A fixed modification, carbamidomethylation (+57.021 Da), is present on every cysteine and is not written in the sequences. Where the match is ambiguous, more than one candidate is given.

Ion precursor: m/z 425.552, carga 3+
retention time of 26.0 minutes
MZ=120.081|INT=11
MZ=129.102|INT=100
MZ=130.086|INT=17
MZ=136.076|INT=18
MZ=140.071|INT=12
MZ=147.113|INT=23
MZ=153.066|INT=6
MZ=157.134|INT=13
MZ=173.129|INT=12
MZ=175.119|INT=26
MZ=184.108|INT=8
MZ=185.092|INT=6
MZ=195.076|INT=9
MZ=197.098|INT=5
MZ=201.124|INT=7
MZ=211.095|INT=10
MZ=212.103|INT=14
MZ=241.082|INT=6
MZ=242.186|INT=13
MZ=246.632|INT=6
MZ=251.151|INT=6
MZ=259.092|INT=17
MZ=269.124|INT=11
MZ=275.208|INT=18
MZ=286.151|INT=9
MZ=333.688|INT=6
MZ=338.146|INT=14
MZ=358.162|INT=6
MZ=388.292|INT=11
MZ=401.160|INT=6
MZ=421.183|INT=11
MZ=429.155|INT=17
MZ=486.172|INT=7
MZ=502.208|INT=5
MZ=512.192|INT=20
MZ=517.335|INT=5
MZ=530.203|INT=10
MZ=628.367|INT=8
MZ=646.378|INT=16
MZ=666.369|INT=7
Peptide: QT[-18.0106]GCTVEELKK
Probability correct: 65%
Other possibilities: QTGCT[-18.0106]VEELKK [20%]
Too few site-determining ions to place the modification firmly.
Species: Treponema denticola
Observed mass: 1273.634 Da
Peak annotations under the best match: 129.102 y1-H2O | 147.113 y1 | 512.192 b5-H2O | 275.208 y2 | 429.155 b4 | 130.086 y1-NH3 | 646.378 y5 | 212.103 b2 | 269.124 b3 | 388.292 y3 | 530.203 b5 | 195.076 b2-NH3 | 184.108 a2 | 628.367 y5-H2O | 401.160 a4 | 358.162 int VEE | 502.208 a5 | 517.335 y4

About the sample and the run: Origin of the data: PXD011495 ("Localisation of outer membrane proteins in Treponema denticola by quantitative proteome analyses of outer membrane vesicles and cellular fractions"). Organism: Treponema denticola ATCC 35405. Sample conditions: strain: ATCC 35405. The protein sample was treated with trypsin for digestion. Mass spectrometer Q Exactive, fragmentation HCD.